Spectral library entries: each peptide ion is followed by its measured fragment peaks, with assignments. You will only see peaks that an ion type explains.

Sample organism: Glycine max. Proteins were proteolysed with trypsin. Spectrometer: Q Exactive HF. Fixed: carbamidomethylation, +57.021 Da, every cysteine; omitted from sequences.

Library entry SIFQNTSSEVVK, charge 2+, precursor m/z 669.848
BEGIN PEAKS
1. 101.072  11% imm. Q
2. 102.056  8% imm. E
3. 120.081  100% imm. F
4. 129.102  65% y1-18
5. 130.086  20% y1-17
6. 147.113  44% y1
7. 173.128  94% a2
8. 201.123  33% b2
9. 246.182  13% y2
10. 276.134  24% internal FQ
11. 345.248  7% y3
12. 474.288  3% y4
13. 561.321  7% y5
14. 648.352  4% y6
15. 749.407  14% y7
16. 846.415  4% y8-17
17. 863.446  29% y8
18. 974.471  10% y9-17
19. 991.494  9% y9
20. 1138.573  12% y10
END PEAKS
Assignment confidence: 99%

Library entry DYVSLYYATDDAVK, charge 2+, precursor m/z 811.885
BEGIN PEAKS
1. 129.102  21% y1-18
2. 130.086  7% y1-17
3. 136.076  56% imm. Y
4. 147.112  20% y1
5. 173.128  7% internal SL-28
6. 187.107  5% internal VS
7. 201.124  4% internal SL
8. 246.180  5% y2
9. 251.102  100% a2
10. 279.097  76% b2
11. 299.140  6% internal YY-28
12. 317.218  7% y3
13. 327.134  5% internal YY
14. 378.164  6% b3
15. 432.245  8% y4
16. 447.185  26% b4-18
17. 648.317  6% y6
18. 719.359  15% y7
19. 882.417  25% y8
20. 1045.479  25% y9
21. 1245.600  16% y11
END PEAKS
Assignment confidence: 99%

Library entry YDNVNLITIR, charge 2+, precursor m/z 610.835
BEGIN PEAKS
1. 86.097  82% imm. L/I
2. 87.056  16% imm. N
3. 88.040  7% imm. D
4. 136.076  100% imm. Y
5. 175.119  29% y1
6. 186.123  10% internal NV-28
7. 187.143  6% internal IT-28
8. 214.118  5% internal NV
9. 215.139  6% internal IT
10. 228.134  18% internal NL
11. 230.076  5% internal DN
12. 251.101  13% a2
13. 271.176  4% y2-17
14. 279.096  20% b2
15. 288.203  7% y2
16. 341.218  7% internal NLI
17. 389.251  17% y3
18. 393.140  16% b3
19. 502.335  20% y4
20. 615.417  12% y5
21. 729.461  45% y6
22. 828.531  10% y7
23. 942.572  13% y8
24. 1057.596  8% y9
END PEAKS
Assignment confidence: 99%

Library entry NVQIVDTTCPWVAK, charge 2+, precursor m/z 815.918
BEGIN PEAKS
1. 129.103  18% y1-18
2. 147.113  16% y1
3. 186.124  86% a2
4. 214.119  57% b2
5. 214.154  27% internal QI-28
6. 215.102  4% internal VD
7. 218.150  25% y2
8. 228.134  18% internal VQ
9. 242.150  20% internal QI
10. 256.147  8% internal PW-28
11. 284.140  21% internal PW
12. 317.217  14% y3
13. 324.165  4% b3-18
14. 325.151  15% b3-17
15. 342.177  100% b3
16. 383.209  20% internal PWV
17. 438.235  4% b4-17
18. 444.170  9% internal CPW
19. 454.246  8% internal PWVA
20. 455.261  22% b4
21. 600.350  53% y5
22. 760.377  20% y6
23. 861.425  12% y7
24. 962.476  21% y8
25. 1077.508  33% y9
26. 1176.572  49% y10
27. 1289.659  21% y11
28. 1417.702  4% y12
END PEAKS
Assignment confidence: 99%

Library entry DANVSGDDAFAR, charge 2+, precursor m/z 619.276
BEGIN PEAKS
1. 87.056  57% imm. N
2. 88.040  11% a1
3. 120.081  17% imm. F
4. 159.076  44% a2
5. 175.119  25% y1
6. 186.087  7% internal AN
7. 186.123  30% internal NV-28
8. 187.071  48% b2
9. 214.119  8% internal NV
10. 229.130  4% y2-17
11. 246.156  9% y2
12. 273.118  4% a3
13. 283.104  3% b3-18
14. 301.114  54% b3
15. 376.199  3% y3-17
16. 383.153  3% b4-17
17. 393.226  3% y3
18. 400.182  4% b4
19. 464.260  23% y4
20. 579.289  19% y5
21. 694.313  4% y6
22. 751.333  29% y7
23. 838.367  100% y8
24. 937.432  13% y9
END PEAKS
Assignment confidence: 99%